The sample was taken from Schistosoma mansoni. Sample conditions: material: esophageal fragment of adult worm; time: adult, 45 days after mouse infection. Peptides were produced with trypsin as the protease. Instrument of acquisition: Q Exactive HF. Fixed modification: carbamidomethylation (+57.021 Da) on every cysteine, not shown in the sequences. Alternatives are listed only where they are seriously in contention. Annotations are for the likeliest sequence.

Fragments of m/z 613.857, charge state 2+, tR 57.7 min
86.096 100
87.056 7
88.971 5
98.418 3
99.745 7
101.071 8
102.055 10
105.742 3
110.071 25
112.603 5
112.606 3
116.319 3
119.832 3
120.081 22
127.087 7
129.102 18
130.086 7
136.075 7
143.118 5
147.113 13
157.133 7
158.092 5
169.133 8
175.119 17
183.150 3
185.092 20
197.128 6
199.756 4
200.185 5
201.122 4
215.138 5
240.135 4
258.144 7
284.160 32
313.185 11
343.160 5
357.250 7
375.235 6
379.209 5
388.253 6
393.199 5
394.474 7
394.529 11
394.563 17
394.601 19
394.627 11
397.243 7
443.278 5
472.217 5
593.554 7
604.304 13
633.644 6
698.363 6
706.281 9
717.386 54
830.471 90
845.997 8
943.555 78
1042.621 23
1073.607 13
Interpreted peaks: {"175.119": "y1", "375.235": "y3", "604.304": "y5", "717.386": "y6", "830.471": "y7", "943.555": "y8", "1042.621": "y9", "185.092": "b2", "284.160": "b3", "397.243": "b4", "158.092": "y1-NH3", "169.133": "internal-PV-CO", "197.128": "internal-PV", "201.122": "internal-SL", "343.160": "internal-LND", "86.096": "immonium L/I", "87.056": "immonium N"}
Match: SPVLLLNDSLR, probability 0.99
Bonds covered: 7 of 10; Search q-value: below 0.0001; Measured neutral mass: 1225.699 Da